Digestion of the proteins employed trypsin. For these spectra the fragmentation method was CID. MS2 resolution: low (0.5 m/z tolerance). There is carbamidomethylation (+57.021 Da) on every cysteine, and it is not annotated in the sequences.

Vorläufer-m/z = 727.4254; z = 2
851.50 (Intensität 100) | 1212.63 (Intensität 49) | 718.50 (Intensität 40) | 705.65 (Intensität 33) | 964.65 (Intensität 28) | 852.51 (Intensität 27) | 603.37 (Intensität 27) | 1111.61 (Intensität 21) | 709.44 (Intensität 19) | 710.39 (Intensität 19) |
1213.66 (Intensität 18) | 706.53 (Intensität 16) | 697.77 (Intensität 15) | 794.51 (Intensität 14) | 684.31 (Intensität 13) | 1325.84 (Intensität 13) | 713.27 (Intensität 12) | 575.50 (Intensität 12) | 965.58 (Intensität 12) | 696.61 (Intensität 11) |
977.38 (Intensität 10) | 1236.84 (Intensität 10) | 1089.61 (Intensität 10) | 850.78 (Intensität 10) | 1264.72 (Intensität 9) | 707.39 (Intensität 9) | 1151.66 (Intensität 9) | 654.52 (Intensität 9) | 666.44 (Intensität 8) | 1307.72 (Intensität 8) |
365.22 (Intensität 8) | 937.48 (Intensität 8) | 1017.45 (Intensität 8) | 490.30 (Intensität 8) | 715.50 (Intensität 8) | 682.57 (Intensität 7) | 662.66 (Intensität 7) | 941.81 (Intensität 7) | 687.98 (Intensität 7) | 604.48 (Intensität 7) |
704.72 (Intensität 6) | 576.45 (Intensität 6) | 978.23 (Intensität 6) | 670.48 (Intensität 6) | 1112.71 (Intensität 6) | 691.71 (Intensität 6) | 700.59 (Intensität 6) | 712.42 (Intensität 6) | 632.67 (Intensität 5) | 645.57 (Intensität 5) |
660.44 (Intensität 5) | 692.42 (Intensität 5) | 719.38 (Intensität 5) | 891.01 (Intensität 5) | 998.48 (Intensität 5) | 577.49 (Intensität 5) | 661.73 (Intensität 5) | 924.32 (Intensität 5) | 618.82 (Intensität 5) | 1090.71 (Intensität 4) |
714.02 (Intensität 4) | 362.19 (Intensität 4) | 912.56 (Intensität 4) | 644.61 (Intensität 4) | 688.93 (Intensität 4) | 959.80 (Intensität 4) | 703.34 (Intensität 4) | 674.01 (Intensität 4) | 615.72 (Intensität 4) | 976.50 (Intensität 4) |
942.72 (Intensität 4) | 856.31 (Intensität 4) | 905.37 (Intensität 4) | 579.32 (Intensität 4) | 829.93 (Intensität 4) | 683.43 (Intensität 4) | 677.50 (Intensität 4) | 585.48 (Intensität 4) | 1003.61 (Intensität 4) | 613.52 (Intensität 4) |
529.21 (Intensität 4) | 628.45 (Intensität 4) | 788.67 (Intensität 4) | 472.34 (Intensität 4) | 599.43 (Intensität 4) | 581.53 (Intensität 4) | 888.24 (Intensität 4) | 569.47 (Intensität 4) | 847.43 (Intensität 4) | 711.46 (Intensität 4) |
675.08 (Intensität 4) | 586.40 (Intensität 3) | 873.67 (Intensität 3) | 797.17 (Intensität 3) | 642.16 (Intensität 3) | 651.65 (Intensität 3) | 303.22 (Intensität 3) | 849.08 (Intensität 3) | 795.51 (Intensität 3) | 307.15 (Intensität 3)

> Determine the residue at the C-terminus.
Lysine [K].

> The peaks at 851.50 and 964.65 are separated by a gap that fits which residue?
The gap is 113.15, which matches leucine or isoleucine (L/I), residue mass 113.08.

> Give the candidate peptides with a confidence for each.
1) KITFIGAGSTIFAK: 99%

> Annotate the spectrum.
y3 (365.22); b4-H2O (472.34); b4 (490.30); a5 (575.50); y5 (579.32); b5-H2O (585.48); b5 (603.37); b5 M+1 (604.48); b13^2 or y13-H2O^2 (654.52); b6 (660.44); y6 (666.44); precursor-H2O^2 (718.50); y8 (794.51); y8 M+1 (795.51); y9 (851.50); y9 M+1 (852.51); y10 (964.65); y10 M+1 (965.58); b10 (976.50); b11 (1089.61); b11 M+1 (1090.71); y11 (1111.61); y11 M+1 (1112.71); y12 (1212.63); y12 M+1 (1213.66); b12 (1236.84); b13 (1307.72); y13 (1325.84)

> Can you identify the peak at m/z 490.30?
m/z 490.30 corresponds to b4, i.e. the first 4 residues (KITF), charge 1+.

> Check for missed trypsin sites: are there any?
Count: 1. Location: after K1.